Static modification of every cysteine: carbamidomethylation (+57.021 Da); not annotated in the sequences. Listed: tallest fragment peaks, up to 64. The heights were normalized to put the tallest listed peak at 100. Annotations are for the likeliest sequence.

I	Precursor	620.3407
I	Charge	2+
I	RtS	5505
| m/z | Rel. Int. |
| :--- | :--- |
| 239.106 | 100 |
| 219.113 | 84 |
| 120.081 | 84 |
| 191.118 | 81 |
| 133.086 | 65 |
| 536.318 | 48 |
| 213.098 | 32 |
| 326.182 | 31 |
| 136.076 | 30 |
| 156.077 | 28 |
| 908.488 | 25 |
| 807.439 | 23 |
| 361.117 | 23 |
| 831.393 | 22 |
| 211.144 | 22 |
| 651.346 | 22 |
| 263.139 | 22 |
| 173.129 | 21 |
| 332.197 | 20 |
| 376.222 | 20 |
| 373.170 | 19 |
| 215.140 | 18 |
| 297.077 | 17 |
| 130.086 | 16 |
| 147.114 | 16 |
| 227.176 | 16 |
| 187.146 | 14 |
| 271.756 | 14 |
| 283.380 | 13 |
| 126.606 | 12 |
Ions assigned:
m/z 120.081: Imm-F
m/z 156.077: y1
m/z 187.146: int(LT-CO)
m/z 191.118: a2
m/z 211.144: int(PI)
m/z 213.098: y2
m/z 215.140: int(LT)
m/z 219.113: b2
m/z 227.176: int(IL)
m/z 326.182: y3
m/z 332.197: b3
m/z 373.170: int(TGVD)
m/z 536.318: y5
m/z 651.346: y6
m/z 807.439: y8
m/z 908.488: y9
ID: AFLTGVDPILGH
Certainty: confident
Chemical formula: C58H90N14O16
Monoisotopic mass: 1238.6659 Da
Explained intensity: 59%
Cleavages seen: 8 of 11
Organism: Homo sapiens
Measured neutral mass: 1238.667 Da
Specificity: one end was not made by the enzyme

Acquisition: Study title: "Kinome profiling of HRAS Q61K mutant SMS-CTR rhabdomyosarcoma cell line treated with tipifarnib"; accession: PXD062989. Organism(s): Homo sapiens. Cell lysates (1 mg protein) enriched on multiplexed kinase inhibitor beads, eluted, reduced/alkylated, trypsin digested, C18 desalted; 120-min nanoLC gradient on 25 cm EASY-Spray C18, Orbitrap Exploris 480 DDA HCD. Sample conditions: strain: SMS-CTR; material: rhabdomyosarcoma cell line; genotype: HRAS Q61K mutant; extract: multiplexed kinase inhibitor bead enrichment. Digestion: trypsin. Fragmentation method: HCD.